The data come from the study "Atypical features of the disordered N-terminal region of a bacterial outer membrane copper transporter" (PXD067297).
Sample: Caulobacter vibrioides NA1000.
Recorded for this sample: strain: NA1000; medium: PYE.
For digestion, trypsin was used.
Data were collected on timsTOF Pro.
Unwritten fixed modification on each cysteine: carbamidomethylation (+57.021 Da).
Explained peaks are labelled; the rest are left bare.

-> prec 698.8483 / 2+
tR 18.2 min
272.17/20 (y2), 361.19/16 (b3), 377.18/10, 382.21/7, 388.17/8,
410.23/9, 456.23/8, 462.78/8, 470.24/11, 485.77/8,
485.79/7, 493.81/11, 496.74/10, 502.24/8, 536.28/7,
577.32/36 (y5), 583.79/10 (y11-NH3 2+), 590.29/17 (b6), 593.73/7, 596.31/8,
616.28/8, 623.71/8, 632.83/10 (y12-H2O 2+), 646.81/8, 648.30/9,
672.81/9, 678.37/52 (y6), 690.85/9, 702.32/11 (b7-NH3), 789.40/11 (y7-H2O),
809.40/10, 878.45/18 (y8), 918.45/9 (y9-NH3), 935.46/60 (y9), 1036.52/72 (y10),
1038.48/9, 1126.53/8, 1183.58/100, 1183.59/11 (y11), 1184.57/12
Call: NVFTGAETPAHPR
P(correct): 99%
Mass error: -5.3 ppm
Explained intensity: 53%
Backbone bonds with an ion: 8 of 12
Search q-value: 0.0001
Protein: Alanine--tRNA ligase (alaS, Q9A5C1)
Stretches of unproven order: N1-V2, P9-H11, P12-R13